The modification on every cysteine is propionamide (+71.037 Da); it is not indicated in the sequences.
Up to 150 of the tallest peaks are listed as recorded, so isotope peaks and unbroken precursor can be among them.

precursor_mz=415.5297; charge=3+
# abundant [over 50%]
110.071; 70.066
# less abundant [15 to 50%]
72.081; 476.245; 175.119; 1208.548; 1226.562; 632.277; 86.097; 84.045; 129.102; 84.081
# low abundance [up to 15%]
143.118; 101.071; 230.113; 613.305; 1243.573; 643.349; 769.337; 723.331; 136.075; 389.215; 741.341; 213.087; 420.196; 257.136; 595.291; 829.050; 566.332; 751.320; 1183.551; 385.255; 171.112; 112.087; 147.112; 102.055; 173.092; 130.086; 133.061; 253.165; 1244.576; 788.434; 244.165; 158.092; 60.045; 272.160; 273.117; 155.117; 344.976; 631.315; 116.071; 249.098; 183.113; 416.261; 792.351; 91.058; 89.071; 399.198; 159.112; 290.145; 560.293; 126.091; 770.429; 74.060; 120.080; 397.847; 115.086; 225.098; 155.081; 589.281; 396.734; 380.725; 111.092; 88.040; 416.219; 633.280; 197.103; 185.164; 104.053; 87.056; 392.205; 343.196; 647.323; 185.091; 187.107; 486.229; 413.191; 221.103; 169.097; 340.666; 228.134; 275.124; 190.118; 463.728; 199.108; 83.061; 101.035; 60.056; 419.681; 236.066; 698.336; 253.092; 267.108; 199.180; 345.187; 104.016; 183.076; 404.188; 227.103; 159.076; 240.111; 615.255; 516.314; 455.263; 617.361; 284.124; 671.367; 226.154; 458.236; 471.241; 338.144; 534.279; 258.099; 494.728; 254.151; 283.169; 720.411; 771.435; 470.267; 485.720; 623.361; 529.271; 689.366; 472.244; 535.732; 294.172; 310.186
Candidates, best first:
- (carb)-GRYPDHSVDR (0.80)
- other (0.20)
Ion assignments: 60.045 [S immonium] | 70.066 [P immonium] | 72.081 [V immonium] | 88.040 [D immonium] | 101.035 [b1] | 110.071 [H immonium] | 112.087 [R-NH3 immonium] | 136.075 [Y immonium] | 158.092 [y1-NH3] | 159.112 [internal SV-CO] | 169.097 [internal SV-H2O] | 175.119 [y1] | 185.091 [internal PD-CO] | 187.107 [internal SV] | 197.103 [internal HS-CO] | 213.087 [internal PD] | 225.098 [internal HS] | 230.113 [y4-NH3^2+] | 240.111 [b2-NH3] | 253.092 [internal DH] | 257.136 [b2] | 273.117 [y2-NH3] | 290.145 [y2] | 389.215 [y3] | 392.205 [a3] | 404.188 [y7-H2O^2+] | 413.191 [y7^2+] | 419.681 [b7-H2O^2+] | 420.196 [b3] | 458.236 [y4-H2O] | 476.245 [y4] | 485.720 [y8-H2O^2+] | 494.728 [y8^2+] | 535.732 [b9^2+] | 595.291 [y5-H2O] | 613.305 [y5] | 615.255 [b5-NH3] | 632.277 [b5] | 633.280 [b5 M+1] | 741.341 [a6] | 751.320 [b6-H2O] | 769.337 [b6] | 1244.576 [precursor]

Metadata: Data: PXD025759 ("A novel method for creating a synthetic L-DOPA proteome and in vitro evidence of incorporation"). Taxonomy: Homo sapiens. Proteins were digested with trypsin. The measurements were made on Q Exactive.